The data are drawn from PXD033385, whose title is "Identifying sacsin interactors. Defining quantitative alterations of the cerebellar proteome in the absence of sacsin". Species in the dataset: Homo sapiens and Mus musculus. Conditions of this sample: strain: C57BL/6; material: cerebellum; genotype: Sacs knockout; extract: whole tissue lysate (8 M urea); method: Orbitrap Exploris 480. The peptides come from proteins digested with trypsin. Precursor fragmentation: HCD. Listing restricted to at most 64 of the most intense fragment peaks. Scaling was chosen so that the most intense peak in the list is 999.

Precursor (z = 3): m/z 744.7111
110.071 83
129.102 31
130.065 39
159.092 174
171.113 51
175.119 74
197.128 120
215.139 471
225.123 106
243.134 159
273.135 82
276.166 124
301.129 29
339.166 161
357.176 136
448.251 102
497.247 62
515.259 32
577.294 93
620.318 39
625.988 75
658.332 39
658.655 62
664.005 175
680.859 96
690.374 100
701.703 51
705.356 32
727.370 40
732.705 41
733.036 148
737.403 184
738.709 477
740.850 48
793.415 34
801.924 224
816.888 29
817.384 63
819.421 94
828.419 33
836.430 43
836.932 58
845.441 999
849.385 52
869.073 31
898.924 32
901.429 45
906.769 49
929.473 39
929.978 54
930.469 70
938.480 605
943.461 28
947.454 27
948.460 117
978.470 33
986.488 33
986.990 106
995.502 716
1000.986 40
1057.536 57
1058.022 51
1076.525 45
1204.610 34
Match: ELNWSELRKQEELETATR (0.99)
PTMs: none
Calculated monoisotopic mass: 2231.1182 Da
Backbone bonds with an ion: 16 of 17
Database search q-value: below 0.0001
Source protein: Glycerol-3-phosphate dehydrogenase, mitochondrial (Gpd2, Q64521)
Stretches of unproven order: E1-L2
What each peak is: y1 = 175.119, y2 = 276.166, y4 = 448.251, y5 = 577.294, y6 = 690.374, y7 = 819.421, y8 = 948.460, y9 = 1076.525, y10 = 1204.610, y11^2+ = 680.859, y12^2+ = 737.403, y13^2+ = 801.924, y14^2+ = 845.441, y15^2+ = 938.480, y15^3+ = 625.988, y16^2+ = 995.502, y16^3+ = 664.005, b2 = 243.134, b3 = 357.176, b13^2+ = 828.419, b15^2+ = 943.461, y13-NH3^2+ = 793.415, y14-H2O^2+ = 836.430, y14-NH3^2+ = 836.932, y15-H2O^2+ = 929.473, y16-H2O^2+ = 986.488, y16-NH3^2+ = 986.990, b2-H2O = 225.123, b3-H2O = 339.166, a2 = 215.139, precursor-H2O^3+ = 738.709, int(NW-CO) = 273.135, int(NW) = 301.129, W immonium = 159.092, y15-H2O^2+ isotope = 929.978